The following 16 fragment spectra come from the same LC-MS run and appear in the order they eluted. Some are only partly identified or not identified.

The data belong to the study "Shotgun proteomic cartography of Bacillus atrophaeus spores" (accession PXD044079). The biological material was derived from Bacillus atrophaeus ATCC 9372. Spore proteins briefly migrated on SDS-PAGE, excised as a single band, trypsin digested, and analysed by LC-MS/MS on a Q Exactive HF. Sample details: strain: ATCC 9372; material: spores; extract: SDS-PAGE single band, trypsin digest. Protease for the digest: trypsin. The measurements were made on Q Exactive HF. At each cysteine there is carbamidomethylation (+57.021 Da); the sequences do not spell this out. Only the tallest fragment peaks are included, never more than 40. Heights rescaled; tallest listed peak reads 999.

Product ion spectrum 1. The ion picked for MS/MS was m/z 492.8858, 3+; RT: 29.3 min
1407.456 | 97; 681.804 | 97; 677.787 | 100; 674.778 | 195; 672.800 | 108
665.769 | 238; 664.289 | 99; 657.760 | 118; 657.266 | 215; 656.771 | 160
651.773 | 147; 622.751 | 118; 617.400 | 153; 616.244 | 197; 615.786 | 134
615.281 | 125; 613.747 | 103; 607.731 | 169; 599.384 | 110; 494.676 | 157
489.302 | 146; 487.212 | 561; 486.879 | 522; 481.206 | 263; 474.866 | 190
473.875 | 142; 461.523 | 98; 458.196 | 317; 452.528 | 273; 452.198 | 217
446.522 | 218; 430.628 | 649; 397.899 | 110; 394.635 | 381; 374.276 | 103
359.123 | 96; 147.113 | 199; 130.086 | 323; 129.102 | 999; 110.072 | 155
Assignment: NDQYWDKDKVK plus a calcium ion in place of two protons (+37.947 Da), site not determined
Reliability: 0.90
Protein: Oligopeptide ABC transporter (Binding lipoprotein) (BATR1942_03350, A0ABM5LUU7)
Residues: 234-244
Observed mass: 1475.636 Da
Fragment assignments: 129.102 (y1-18) | 130.086 (y1-17) | 147.113 (y1) | 374.276 (y3) | 486.879 (parent-18^3+) | 487.212 (parent-17^3+) | 489.302 (y4) | 494.676 (b7^2+) | 599.384 (y5-18) | 607.731 (b9-17^2+) | 615.281 (y9-18^2+) | 615.786 (y9-17^2+) | 616.244 (b9^2+) | 617.400 (y5) | 656.771 (b10-18^2+) | 657.266 (b10-17^2+) | 665.769 (b10^2+) | 672.800 (y10-18^2+) | 681.804 (y10^2+)

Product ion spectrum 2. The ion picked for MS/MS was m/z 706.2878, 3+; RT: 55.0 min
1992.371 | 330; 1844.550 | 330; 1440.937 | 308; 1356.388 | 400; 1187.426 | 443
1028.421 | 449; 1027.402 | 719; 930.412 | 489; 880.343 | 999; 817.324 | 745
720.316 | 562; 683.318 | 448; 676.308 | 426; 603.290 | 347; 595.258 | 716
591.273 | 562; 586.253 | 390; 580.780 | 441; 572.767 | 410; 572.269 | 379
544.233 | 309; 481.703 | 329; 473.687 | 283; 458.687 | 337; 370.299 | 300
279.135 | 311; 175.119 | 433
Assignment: RQQEDCLCFCEEEASR
Reliability: 0.90
Calculated monoisotopic mass: 2115.8408 Da
Error: +0.4 ppm
Share of listed intensity explained: 41%
Bonds covered: 7 of 15
Protein: Factor interacting with DNA helicase PcrA (BATR1942_16680, A0ABN3ZF98)
Residues: 14-29
Observed mass: 2115.842 Da
Fragment assignments: 175.119 (y1) | 591.273 (y5) | 720.316 (y6) | 817.324 (b6) | 880.343 (y7) | 930.412 (b7) | 1027.402 (y8) | 1187.426 (y9)

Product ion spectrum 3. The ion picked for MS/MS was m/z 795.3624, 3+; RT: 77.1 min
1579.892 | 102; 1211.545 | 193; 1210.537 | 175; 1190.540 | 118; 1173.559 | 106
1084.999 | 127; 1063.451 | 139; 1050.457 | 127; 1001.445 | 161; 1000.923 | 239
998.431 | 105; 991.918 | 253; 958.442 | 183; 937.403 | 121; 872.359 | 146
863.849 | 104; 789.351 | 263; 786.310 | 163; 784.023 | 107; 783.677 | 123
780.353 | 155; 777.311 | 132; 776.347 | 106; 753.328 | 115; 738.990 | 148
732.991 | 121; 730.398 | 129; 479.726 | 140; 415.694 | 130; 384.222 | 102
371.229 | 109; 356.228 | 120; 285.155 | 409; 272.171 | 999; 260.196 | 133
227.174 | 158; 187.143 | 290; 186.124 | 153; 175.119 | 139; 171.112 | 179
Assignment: GLNVEKDETAVTDEDVQNELK plus a calcium ion in place of two protons (+37.947 Da), site not determined
Reliability: 0.40
Other candidates: anything else (confidence 0.60)
Observed mass: 2383.065 Da
Fragment assignments: 171.112 (b2) | 260.196 (y2) | 285.155 (b3) | 356.228 (a4) | 371.229 (y3-18) | 384.222 (b4) | 730.398 (y6) | 776.347 (y20^3+) | 777.311 (b7-17) | 789.351 (parent-18^3+) | 863.849 (y15-17^2+) | 872.359 (y15^2+) | 991.918 (y17-18^2+) | 998.431 (b18^2+) | 1000.923 (y17^2+) | 1050.457 (y18^2+) | 1190.540 (y10)

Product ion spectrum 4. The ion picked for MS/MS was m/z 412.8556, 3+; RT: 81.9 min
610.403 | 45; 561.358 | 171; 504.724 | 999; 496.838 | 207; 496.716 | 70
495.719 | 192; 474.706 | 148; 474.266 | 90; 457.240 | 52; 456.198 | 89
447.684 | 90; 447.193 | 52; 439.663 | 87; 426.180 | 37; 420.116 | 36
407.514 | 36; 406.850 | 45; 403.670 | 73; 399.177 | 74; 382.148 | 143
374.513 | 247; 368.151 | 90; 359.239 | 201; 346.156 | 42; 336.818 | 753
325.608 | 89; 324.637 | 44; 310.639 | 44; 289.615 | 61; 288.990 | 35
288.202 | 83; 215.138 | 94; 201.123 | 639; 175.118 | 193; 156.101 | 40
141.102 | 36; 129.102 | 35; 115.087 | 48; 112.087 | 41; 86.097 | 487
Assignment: DIPNVGEDALR + a calcium ion in place of two protons (+37.947 Da) (site open)
Reliability: 0.90
Protein: DNA-directed RNA polymerase subunit beta (rpoB, A0ABM5M3Q1)
Residues: 812-822
Observed mass: 1235.545 Da
Fragment assignments: 86.097 (immonium L/I) | 112.087 (immonium R-17) | 175.118 (y1) | 201.123 (a2) | 288.202 (y2) | 336.818 (y9^3+) | 359.239 (y3) | 374.513 (y10^3+) | 399.177 (y7^2+) | 406.850 (parent-18^3+) | 447.193 (y8-18^2+) | 447.684 (y8-17^2+) | 456.198 (y8^2+) | 457.240 (y4-17) | 474.266 (y4) | 495.719 (y9-18^2+) | 504.724 (y9^2+)

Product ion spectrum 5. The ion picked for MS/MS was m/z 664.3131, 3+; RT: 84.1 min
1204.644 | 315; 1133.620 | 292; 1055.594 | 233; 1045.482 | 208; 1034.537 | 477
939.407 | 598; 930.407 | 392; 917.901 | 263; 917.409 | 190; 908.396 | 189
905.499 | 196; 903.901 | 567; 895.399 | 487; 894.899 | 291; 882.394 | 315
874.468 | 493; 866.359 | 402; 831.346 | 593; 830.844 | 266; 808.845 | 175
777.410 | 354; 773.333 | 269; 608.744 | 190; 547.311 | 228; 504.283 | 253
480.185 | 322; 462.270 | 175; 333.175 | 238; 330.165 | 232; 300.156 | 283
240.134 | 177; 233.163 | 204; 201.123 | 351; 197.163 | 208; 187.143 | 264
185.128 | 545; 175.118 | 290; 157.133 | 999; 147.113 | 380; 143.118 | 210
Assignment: LADYEITDEKLDTIADK + a potassium ion in place of a proton (+37.956 Da) (site open)
Reliability: 0.40
Other candidates: anything else (confidence 0.60)
Observed mass: 1989.917 Da
Fragment assignments: 147.113 (y1) | 157.133 (a2) | 185.128 (b2) | 300.156 (b3) | 330.165 (internal-ITD) | 333.175 (y3) | 547.311 (y5) | 773.333 (b13^2+) | 894.899 (y15-18^2+) | 895.399 (y15-17^2+) | 903.901 (y15^2+) | 930.407 (y16-18^2+) | 939.407 (y16^2+)

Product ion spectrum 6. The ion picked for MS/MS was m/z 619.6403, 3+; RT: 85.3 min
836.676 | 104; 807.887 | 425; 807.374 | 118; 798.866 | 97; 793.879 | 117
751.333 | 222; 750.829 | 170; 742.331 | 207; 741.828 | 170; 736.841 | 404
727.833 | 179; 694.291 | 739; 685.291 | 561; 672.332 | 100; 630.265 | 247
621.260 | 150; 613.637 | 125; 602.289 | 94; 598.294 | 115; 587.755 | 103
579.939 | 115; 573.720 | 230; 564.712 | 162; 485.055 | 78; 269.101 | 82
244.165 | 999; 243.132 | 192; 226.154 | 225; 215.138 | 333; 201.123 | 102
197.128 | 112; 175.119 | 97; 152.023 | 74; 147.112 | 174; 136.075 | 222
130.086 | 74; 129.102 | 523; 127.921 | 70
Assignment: ELLEEHNAGDIQIIPK and a calcium ion in place of two protons (+37.947 Da), position not fixed by the fragments
Reliability: 0.40
Other candidates: anything else (confidence 0.60)
Observed mass: 1855.899 Da
Fragment assignments: 129.102 (y1-18) | 130.086 (y1-17) | 147.112 (y1) | 215.138 (a2) | 226.154 (y2-18) | 243.132 (b2) | 244.165 (y2) | 564.712 (b10-18^2+) | 573.720 (b10^2+) | 613.637 (parent-18^3+) | 621.260 (b11-18^2+) | 630.265 (b11^2+) | 685.291 (b12-18^2+) | 694.291 (b12^2+) | 741.828 (b13-18^2+) | 742.331 (b13-18^2+ isotope) | 750.829 (b13^2+) | 751.333 (b13^2+ isotope) | 798.866 (b14-17^2+) | 807.374 (b14^2+) | 807.887 (y14^2+)

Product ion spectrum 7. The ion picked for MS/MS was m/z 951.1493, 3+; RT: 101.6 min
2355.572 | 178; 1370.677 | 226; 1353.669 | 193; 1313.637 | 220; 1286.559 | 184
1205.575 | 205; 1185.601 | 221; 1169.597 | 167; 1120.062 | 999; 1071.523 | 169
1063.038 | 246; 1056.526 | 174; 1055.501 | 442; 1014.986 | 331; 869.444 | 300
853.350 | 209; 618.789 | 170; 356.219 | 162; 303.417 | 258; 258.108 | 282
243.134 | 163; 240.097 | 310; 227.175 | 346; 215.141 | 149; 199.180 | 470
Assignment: LLEQEPITTDGGKVW(+15.99)IADSSNFTVSK
Reliability: 0.40
Other candidates: anything else (confidence 0.60)
Observed mass: 2850.426 Da
Fragment assignments: 199.180 (a2) | 227.175 (b2) | 240.097 (internal-EQ-18) | 243.134 (internal-LE) | 258.108 (internal-EQ) | 356.219 (b3) | 869.444 (y8) | 1014.986 (y19^2+) | 1055.501 (y10) | 1063.038 (y20-17^2+) | 1071.523 (y20^2+) | 1120.062 (y21^2+) | 1370.677 (y12)

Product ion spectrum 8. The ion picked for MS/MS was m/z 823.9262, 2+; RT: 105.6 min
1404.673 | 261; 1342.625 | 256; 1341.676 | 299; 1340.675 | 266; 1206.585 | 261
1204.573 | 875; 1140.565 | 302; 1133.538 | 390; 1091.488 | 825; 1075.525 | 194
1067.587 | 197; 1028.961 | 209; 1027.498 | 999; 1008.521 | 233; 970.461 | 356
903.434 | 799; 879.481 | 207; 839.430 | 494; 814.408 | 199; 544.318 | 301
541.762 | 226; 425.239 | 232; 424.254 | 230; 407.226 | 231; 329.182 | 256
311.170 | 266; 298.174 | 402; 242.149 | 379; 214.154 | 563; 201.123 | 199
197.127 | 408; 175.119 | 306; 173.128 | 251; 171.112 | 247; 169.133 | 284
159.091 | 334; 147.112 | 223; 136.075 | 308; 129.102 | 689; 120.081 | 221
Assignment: QISIIGMPM(+15.99)DLGQAR at M+1
Reliability: 0.98
Calculated monoisotopic mass: 1644.8327 Da
Share of listed intensity explained: 57%
Bonds covered: 7 of 14
Protein: Arginase (BATR1942_18215, A0ABM5M2T5)
Residues: 4-18
Observed mass: 1645.838 Da (M+1 peak)
Fragment assignments: 171.112 (internal-IG) | 173.128 (internal-IS-28) | 175.119 (y1) | 201.123 (internal-IS) | 214.154 (a2) | 242.149 (b2) | 311.170 (b3-18) | 329.182 (b3) | 424.254 (b4-18) | 425.239 (b4-17) | 544.318 (y5) | 814.408 (parent-18^2+) | 839.430 (y8-64) | 903.434 (y8) | 970.461 (b9-17) | 1027.498 (y10-64) | 1091.488 (y10) | 1204.573 (y11) | 1404.673 (y13)

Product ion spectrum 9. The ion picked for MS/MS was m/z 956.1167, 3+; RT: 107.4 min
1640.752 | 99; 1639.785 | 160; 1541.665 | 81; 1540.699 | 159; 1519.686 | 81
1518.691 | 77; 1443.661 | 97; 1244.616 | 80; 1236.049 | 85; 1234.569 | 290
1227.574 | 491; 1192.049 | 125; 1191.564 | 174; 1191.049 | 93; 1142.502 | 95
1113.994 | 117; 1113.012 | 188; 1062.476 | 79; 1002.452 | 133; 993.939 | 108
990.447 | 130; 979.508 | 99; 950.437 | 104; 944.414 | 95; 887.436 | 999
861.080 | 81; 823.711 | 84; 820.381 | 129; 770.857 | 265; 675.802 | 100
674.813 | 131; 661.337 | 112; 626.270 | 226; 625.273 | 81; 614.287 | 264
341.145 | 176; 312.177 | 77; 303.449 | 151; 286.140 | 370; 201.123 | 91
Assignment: GLDISGVTHVYNFDVPQDPESYVHR and a sodium ion in place of a proton (+21.982 Da), position not fixed by the fragments
Reliability: 0.90
Protein: DEAD-box ATP-dependent RNA helicase CshA (cshA, A0ABM5M4I0)
Residues: 304-328
Observed mass: 2865.328 Da
Fragment assignments: 201.123 (internal-IS) | 286.140 (b3) | 312.177 (y2) | 341.145 (internal-PQD) | 614.287 (y10^2+) | 661.337 (y5) | 770.857 (b14^2+) | 820.381 (b15^2+) | 887.436 (y7) | 944.414 (y15^2+) | 950.437 (parent-17^3+) | 979.508 (b10) | 990.447 (b18^2+) | 993.939 (y16^2+) | 1002.452 (y8) | 1062.476 (y17^2+) | 1113.012 (y18^2+) | 1191.049 (y20^2+) | 1227.574 (y10) | 1234.569 (y21^2+) | 1540.699 (b14) | 1639.785 (b15)

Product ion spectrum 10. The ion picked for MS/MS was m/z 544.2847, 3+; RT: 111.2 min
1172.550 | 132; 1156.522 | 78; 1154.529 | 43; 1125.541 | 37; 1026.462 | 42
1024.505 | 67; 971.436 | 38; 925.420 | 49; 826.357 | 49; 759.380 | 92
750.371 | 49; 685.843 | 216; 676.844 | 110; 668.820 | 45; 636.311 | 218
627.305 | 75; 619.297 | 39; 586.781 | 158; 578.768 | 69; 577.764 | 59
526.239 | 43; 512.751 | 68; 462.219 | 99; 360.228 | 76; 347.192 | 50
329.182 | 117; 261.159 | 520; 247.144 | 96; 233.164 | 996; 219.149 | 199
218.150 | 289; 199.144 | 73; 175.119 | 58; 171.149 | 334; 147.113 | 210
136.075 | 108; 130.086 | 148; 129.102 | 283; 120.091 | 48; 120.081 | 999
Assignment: LFVVGGAGSLFVDEAK + a sodium ion in place of a proton (+21.982 Da) (site open)
Reliability: 0.40
Other candidates: anything else (confidence 0.60)
Observed mass: 1629.832 Da
Fragment assignments: 120.081 (immonium F) | 129.102 (y1-18) | 130.086 (y1-17) | 147.113 (y1) | 171.149 (internal-VV-28) | 199.144 (internal-VV) | 218.150 (y2) | 219.149 (internal-FV-28) | 233.164 (a2) | 247.144 (internal-FV) | 261.159 (b2) | 329.182 (y3-18) | 347.192 (y3) | 360.228 (b3) | 586.781 (y12^2+) | 627.305 (y13-18^2+) | 636.311 (y13^2+) | 676.844 (y14-18^2+) | 685.843 (y14^2+) | 750.371 (y15-18^2+) | 759.380 (y15^2+) | 1172.550 (y12)

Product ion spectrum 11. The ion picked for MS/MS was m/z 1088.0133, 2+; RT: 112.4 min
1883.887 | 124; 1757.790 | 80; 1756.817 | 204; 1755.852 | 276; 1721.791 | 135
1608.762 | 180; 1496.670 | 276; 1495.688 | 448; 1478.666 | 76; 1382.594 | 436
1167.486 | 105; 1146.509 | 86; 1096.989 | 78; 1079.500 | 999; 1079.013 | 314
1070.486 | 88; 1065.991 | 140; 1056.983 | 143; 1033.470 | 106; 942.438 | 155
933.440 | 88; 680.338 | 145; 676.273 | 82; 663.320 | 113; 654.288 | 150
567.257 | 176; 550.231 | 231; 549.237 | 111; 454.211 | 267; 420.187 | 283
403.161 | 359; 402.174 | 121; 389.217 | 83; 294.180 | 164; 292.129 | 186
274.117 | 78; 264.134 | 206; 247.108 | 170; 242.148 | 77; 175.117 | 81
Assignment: QYQFILSQYNLTAECFK, carrying a sodium ion in place of a proton (+21.982 Da) at an undetermined site
Reliability: 0.90
Protein: Spore coat protein (BATR1942_02180, A0ABM5LUP9)
Residues: 37-53
Observed mass: 2174.012 Da
Fragment assignments: 264.134 (a2) | 274.117 (b2-18) | 292.129 (b2) | 294.180 (y2) | 389.217 (internal-QFI) | 402.174 (b3-18) | 403.161 (b3-17) | 420.187 (b3) | 454.211 (y3) | 549.237 (b4-18) | 550.231 (b4-17) | 567.257 (b4) | 663.320 (b5-17) | 676.273 (y5) | 680.338 (b5) | 933.440 (y15-18^2+) | 942.438 (y15^2+) | 1079.013 (parent-18^2+) | 1079.500 (parent-17^2+) | 1382.594 (y11) | 1478.666 (y12-17) | 1495.688 (y12) | 1608.762 (y13) | 1721.791 (b14) | 1755.852 (y14) | 1883.887 (y15)

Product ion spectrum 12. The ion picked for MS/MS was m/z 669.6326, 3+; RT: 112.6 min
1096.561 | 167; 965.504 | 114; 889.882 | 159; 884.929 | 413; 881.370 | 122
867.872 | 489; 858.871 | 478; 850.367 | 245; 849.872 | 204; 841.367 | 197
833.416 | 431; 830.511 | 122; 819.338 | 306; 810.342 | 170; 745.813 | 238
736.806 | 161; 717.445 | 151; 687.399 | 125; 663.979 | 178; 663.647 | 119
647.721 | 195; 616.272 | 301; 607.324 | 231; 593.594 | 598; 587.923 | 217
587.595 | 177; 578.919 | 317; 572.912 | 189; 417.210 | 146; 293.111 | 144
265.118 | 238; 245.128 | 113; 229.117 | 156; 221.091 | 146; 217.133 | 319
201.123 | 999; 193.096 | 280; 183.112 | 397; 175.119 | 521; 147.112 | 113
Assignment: EVPFGSDGVFTPEGFVER, carrying a calcium ion in place of two protons (+37.947 Da) at an undetermined site
Reliability: 0.40
Other candidates: anything else (confidence 0.60)
Observed mass: 2005.876 Da
Fragment assignments: 175.119 (y1) | 201.123 (a2) | 229.117 (b2) | 417.210 (y7^2+) | 593.594 (y16^3+) | 607.324 (y5) | 833.416 (y7) | 841.367 (y15^2+) | 881.370 (y16-17^2+) | 889.882 (y16^2+)

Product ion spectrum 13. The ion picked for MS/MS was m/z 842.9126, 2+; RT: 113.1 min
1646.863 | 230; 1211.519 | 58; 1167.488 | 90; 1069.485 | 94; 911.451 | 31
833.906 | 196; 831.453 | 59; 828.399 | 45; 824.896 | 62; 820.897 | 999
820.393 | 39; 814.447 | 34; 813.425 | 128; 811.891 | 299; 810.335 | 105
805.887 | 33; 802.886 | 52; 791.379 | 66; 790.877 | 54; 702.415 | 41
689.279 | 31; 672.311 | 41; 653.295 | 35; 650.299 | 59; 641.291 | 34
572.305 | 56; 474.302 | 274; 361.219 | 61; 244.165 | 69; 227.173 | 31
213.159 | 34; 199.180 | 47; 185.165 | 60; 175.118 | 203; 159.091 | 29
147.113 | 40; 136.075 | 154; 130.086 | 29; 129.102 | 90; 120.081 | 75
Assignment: VLEMTIEELDLSVR and a calcium ion in place of two protons (+37.947 Da), position not fixed by the fragments
Reliability: 0.90
Protein: DNA-directed RNA polymerase subunit alpha (rpoA, A0ABM5M3N7)
Residues: 248-261
Observed mass: 1683.811 Da
Fragment assignments: 175.118 (y1) | 185.165 (a2) | 213.159 (b2) | 361.219 (y3) | 474.302 (y4) | 572.305 (y5-17) | 672.311 (y11^2+) | 702.415 (y6) | 831.453 (y7) | 833.906 (parent-18^2+) | 1211.519 (b10)

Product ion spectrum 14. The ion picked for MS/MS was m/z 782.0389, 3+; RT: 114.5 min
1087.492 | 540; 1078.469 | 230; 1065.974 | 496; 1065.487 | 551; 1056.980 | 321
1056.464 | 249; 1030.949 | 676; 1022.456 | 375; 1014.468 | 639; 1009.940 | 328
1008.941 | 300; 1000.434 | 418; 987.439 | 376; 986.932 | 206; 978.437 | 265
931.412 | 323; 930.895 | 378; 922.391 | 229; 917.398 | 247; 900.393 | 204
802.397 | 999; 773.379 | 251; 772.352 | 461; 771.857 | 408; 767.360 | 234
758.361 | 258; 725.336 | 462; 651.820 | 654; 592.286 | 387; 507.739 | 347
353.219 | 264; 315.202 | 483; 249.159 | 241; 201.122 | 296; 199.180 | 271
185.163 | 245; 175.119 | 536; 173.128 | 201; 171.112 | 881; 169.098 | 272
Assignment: AVLSLGTIEFNFPDGFHANTR + a calcium ion in place of two protons (+37.947 Da) (site open)
Reliability: 0.40
Other candidates: anything else (confidence 0.60)
Observed mass: 2343.095 Da
Fragment assignments: 171.112 (b2) | 173.128 (internal-LS-28) | 175.119 (y1) | 201.122 (internal-LS) | 353.219 (b4-18) | 507.739 (y9^2+) | 725.336 (y19^3+) | 758.361 (y20^3+) | 802.397 (y7) | 900.393 (y8-17) | 922.391 (y16-17^2+) | 930.895 (y16^2+) | 978.437 (y17-18^2+) | 987.439 (y17^2+) | 1014.468 (y9) | 1022.456 (y18-17^2+) | 1030.949 (y18^2+) | 1087.492 (y19^2+)

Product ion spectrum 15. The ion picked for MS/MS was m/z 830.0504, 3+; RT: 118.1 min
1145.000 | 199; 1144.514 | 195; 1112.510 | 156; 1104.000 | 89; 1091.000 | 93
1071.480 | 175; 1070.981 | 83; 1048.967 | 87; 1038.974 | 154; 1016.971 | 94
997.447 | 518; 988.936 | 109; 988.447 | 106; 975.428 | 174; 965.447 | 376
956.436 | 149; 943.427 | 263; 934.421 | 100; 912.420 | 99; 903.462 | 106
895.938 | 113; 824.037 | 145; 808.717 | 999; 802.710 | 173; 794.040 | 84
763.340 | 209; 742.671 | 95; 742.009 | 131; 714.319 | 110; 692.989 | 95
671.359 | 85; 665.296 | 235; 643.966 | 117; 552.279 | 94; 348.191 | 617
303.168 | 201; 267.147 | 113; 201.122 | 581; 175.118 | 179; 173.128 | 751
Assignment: SLFFPQISILGTSM(+15.99)GSSEEFTR and a calcium ion in place of two protons (+37.947 Da), position not fixed by the fragments
Reliability: 0.40
Other candidates: anything else (confidence 0.60)
Observed mass: 2487.129 Da
Fragment assignments: 173.128 (a2) | 175.118 (y1) | 201.122 (b2) | 348.191 (b3) | 552.279 (y4) | 714.319 (y19^3+) | 763.340 (y20^3+) | 808.717 (parent-64^3+) | 903.462 (b8-17) | 965.447 (y18-64^2+) | 988.447 (y18-18^2+) | 988.936 (y18-17^2+) | 997.447 (y18^2+) | 1038.974 (y19-64^2+) | 1070.981 (y19^2+) | 1071.480 (y19^2+ isotope) | 1112.510 (y20-64^2+) | 1144.514 (y20^2+)

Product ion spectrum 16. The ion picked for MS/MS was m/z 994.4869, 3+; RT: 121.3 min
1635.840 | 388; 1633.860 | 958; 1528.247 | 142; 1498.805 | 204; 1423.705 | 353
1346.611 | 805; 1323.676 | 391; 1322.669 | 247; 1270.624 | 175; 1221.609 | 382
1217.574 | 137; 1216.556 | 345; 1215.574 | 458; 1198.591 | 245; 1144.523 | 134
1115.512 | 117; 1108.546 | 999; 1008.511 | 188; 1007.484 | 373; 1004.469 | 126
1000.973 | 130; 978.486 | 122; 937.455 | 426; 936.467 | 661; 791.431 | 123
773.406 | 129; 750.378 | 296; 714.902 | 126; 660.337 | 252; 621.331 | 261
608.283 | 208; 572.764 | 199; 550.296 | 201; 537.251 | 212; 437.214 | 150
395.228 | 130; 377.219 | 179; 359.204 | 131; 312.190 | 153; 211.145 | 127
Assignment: KPESLSCAEAAAMPLTTLTAWEALFDR at M+2
Reliability: 0.90
Calculated monoisotopic mass: 2978.4518 Da
Share of listed intensity explained: 68%
Bonds covered: 14 of 26
Protein: Zinc-type alcohol dehydrogenase-like protein (BATR1942_01760, A0ABM5LU97)
Residues: 113-139
Observed mass: 2980.439 Da (M+2 peak)
Fragment assignments: 211.145 (internal-PL) | 312.190 (internal-PLT) | 437.214 (y3) | 537.251 (b10^2+) | 550.296 (y4) | 572.764 (b11^2+) | 608.283 (b12^2+) | 621.331 (y5) | 750.378 (y6) | 936.467 (y7) | 978.486 (b19-17^2+) | 1007.484 (y8) | 1108.546 (y9) | 1144.523 (b11) | 1215.574 (b12) | 1221.609 (y10) | 1322.669 (y11) | 1323.676 (y11 isotope) | 1346.611 (b13) | 1423.705 (y12) | 1633.860 (y14)